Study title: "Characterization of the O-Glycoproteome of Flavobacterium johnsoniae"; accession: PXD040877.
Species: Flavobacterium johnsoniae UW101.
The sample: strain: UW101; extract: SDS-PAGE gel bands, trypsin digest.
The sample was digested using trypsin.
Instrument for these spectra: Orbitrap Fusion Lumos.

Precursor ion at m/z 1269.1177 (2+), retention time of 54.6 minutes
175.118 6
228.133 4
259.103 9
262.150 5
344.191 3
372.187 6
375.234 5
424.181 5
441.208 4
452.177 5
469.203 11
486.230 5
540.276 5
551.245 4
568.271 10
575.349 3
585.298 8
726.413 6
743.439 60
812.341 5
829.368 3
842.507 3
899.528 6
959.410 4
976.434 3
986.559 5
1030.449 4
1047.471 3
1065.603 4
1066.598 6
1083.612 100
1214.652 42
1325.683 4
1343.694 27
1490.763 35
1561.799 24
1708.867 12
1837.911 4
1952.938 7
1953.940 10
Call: SGNLNVDEFAFEMPSGVPASLLSR
Probability correct: 99%
Chemical formula: C111H173N29O37S; Monoisotopic mass: 2536.2268 Da; Precursor mass error: -2.3 ppm; Share of listed intensity explained: 94%; Bonds covered: 19 of 23; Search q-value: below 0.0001; Protein: RND efflux system, outer membrane lipoprotein, NodT family (Fjoh_3226, A5FEY6); Measured neutral mass: 2536.221 Da
What each peak is:
- y1, 175.118
- internal-NL, 228.133
- b3, 259.103
- y2, 262.150
- a4, 344.191
- b4, 372.187
- y3, 375.234
- b5-NH3, 469.203
- b5, 486.230
- b6-NH3, 568.271
- y5, 575.349
- b6, 585.298
- y7-NH3, 726.413
- y7, 743.439
- b8-NH3, 812.341
- b8, 829.368
- y8, 842.507
- y9, 899.528
- b9-NH3, 959.410
- b9, 976.434
- y10, 986.559
- b10-NH3, 1030.449
- b10, 1047.471
- y11-H2O, 1065.603
- y11, 1083.612
- y12, 1214.652
- y13-H2O, 1325.683
- y13, 1343.694
- y14, 1490.763
- y15, 1561.799
- y16, 1708.867
- y17, 1837.911
- y18, 1952.938
- y18 isotope, 1953.940